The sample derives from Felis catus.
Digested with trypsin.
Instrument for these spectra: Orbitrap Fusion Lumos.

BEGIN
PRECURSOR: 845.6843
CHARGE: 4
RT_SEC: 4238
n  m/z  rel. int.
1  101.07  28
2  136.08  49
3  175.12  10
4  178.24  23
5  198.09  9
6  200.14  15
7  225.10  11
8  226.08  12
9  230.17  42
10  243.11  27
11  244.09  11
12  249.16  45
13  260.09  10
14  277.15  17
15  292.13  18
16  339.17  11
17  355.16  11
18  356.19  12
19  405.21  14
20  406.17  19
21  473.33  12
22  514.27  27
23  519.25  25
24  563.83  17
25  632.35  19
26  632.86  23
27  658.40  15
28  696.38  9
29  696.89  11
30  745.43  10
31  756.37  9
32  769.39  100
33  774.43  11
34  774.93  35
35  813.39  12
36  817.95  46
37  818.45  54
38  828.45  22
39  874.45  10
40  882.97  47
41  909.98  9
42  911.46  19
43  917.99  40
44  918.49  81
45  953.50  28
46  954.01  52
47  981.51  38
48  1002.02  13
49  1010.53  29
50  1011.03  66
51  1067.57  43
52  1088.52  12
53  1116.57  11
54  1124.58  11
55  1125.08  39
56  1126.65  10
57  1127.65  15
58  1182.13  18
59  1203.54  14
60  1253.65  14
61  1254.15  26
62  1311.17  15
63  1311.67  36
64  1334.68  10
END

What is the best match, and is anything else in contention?
1. IYQNIQDGSLDLNAAESGVQHK[+229.1629]PSAPQGGR | 0.99

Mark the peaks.
101.07 = immonium Q, 136.08 = immonium Y, 175.12 = y(1), 230.17 = intact tag, 243.11 = int(QGG), 249.16 = a(2), 260.09 = int(DGS), 277.15 = b(2), 356.19 = int(QNI), 405.21 = b(3), 406.17 = int(YQN), 514.27 = y(5), 519.25 = b(4), 563.83 = y(9) 2+, 696.38 = y(11) 2+, 696.89 = y(11) 2+ 13C, 769.39 = y(8), 774.43 = y(13) 2+, 817.95 = y(14) 2+, 818.45 = y(14) 2+ 13C, 917.99 = y(16) 2+, 918.49 = y(16) 2+ 13C, 953.50 = y(17) 2+, 954.01 = y(17) 2+ 13C, 1002.02 = y(18)-NH3 2+, 1010.53 = y(18) 2+, 1011.03 = y(18) 2+ 13C, 1124.58 = y(20) 2+, 1126.65 = y(9)